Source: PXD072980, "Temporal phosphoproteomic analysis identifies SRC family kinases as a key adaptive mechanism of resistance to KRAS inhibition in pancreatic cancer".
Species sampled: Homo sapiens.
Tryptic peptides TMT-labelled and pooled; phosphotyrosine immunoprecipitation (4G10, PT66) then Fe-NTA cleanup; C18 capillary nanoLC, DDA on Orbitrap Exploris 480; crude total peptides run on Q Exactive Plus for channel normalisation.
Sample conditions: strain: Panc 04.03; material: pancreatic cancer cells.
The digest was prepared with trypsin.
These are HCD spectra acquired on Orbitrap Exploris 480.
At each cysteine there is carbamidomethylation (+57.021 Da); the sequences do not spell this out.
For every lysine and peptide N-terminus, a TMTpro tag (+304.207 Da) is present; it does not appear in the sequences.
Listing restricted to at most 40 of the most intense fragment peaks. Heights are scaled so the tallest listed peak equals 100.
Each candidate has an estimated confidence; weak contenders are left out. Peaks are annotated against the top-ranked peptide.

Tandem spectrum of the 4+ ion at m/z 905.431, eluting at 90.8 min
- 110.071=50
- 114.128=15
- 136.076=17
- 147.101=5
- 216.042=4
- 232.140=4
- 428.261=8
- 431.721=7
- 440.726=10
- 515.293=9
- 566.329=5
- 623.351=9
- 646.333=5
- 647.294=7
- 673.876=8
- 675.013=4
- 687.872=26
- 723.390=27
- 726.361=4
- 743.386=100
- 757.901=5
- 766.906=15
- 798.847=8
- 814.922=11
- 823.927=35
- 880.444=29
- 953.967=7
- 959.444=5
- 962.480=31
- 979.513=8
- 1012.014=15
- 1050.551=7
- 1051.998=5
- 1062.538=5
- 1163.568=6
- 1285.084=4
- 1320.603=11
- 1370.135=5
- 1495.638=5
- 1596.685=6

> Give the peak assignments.
imm. H 110.071, imm. Y 136.076, imm. Y(ph) 216.042, y2 232.140, y4 428.261, y8-H2O 2+ 431.721, y8 2+ 440.726, y5 515.293, b7 2+ 566.329, b8 2+ 623.351, y6 646.333, y11 2+ 647.294, b9 2+ 687.872, b10 2+ 723.390, y7-NH3 726.361, y7 743.386, b11-H2O 2+ 757.901, b11 2+ 766.906, y14 2+ 798.847, b12-H2O 2+ 814.922, b12 2+ 823.927, y8 880.444, b14-NH3 2+ 953.967, b22 3+ 959.444, b14 2+ 962.480, y9 979.513, b15 2+ 1012.014, y10 1050.551, b16 2+ 1062.538, b18 2+ 1163.568, b19 2+ 1285.084, b20 2+ 1320.603, b21 2+ 1370.135, y13 1495.638, y14 1596.685

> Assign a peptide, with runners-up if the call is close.
ERPISMINEASNYNVTSDY[Phospho]AVHPMSPVGR, very strong, 99%

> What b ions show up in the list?
b7, b8, b9, b10, b11, b12, b14, b15, b16, b18, b19, b20, b21 and b22.

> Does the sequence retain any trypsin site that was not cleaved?
Count: 0.

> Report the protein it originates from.
Pleckstrin homology domain-containing family A member 5 (PLEKHA5, Q9HAU0), residues 116 to 144.

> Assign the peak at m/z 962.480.
At m/z 962.480: b14 2+, corresponding to the first 14 residues (ERPISMINEASNYN), charge 2+.